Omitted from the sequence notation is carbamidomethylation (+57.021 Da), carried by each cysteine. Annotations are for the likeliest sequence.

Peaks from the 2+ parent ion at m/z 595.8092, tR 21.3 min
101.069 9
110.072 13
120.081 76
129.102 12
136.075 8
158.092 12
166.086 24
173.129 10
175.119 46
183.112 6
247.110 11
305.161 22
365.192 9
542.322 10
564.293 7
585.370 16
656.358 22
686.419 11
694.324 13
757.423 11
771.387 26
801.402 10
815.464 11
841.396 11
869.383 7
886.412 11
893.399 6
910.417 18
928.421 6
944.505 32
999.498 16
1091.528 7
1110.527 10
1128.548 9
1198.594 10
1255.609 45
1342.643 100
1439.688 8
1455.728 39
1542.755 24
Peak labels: 175.119 is y1, 585.370 is y5, 686.419 is y6, 815.464 is y7, 944.505 is y8, 1091.528 is y9, 247.110 is b2, 158.092 is y1-NH3, 183.112 is b2-CH4SO
Call: VM[+15.9949]EETPSILR
ID confidence: secure
Other candidates: n/a
Calculated monoisotopic mass: 1189.6013 Da | Precursor error: +2.2 ppm | Bonds covered: 6 of 9 | Source protein: Rab11 family-interacting protein 2 (Rab11fip2, G3XA57) | Location: 488-497 | Observed mass: 1189.604 Da | Order not fixed by the main ion series: P6-L9
Likely also present: NLHQSNFSLSGAQIDDNNPRR, 4+, precursor 596.54. Ions: 365.192 is b3, 656.358 is y5, 694.324 is b6, 771.387 is y6, 841.396 is b7, 886.412 is y7, 928.421 is b8, 999.498 is y8, 1128.548 is b10, 1198.594 is y10, 1255.609 is y11, 1342.643 is y12, 1455.728 is y13, 1542.755 is y14

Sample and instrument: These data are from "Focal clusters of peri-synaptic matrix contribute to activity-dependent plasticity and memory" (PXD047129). Sample: Mus musculus. Digest: trypsin. Mass spectrometer used: Q Exactive HF.